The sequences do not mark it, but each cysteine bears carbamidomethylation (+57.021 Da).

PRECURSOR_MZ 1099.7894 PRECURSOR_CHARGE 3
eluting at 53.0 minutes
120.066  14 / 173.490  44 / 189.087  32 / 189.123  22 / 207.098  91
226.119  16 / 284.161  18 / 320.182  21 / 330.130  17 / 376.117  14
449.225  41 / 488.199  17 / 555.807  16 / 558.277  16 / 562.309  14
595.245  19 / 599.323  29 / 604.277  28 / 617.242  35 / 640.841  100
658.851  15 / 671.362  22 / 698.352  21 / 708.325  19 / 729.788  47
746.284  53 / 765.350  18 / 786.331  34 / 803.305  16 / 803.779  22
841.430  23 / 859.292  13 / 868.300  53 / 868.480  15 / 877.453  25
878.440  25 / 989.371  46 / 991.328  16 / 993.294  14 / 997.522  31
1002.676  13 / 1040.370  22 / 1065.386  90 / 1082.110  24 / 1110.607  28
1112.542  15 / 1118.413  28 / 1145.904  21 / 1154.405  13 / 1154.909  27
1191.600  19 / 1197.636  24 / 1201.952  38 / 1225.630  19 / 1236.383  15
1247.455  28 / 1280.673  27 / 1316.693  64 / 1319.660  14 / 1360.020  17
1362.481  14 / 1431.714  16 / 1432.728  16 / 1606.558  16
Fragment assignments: y1 = 120.07, y2 = 207.10, y3 = 320.18, y4 = 449.23, y5 = 562.31, y8 = 877.45, y12 = 1316.69, y13 = 1431.71, b3 = 330.13, b5 = 488.20, b6 = 617.24, b7 = 746.28, b8 = 803.31, b10 = 989.37, b11 = 1118.41, b12 = 1247.46, b13 = 1362.48, b15 = 1606.56, y2-H2O = 189.09, int EMD = 376.12, y13 isotope = 1432.73
Proposed peptide: EAEGTEEGGEEEDDEEMDPQTIDSLIELST
Confidence: near certain
Protein match: Neurosecretory protein VGF (VGF, O15240)
Precursor neutral mass: 3296.346 Da
Order not shown by the fragments: E1-E3, G4-T5, G9-E10, D14-E15, E16-M17, P19-I22, D23-L25

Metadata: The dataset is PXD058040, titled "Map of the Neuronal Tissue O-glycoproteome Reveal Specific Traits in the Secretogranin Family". The sample is from Homo sapiens. Recorded for this sample: strain: SH-SY5Y; material: conditioned culture medium (secretome); genotype: wild type; medium: serum-free RPMI. The digestion used trypsin. Data were collected with HCD fragmentation on Orbitrap Fusion.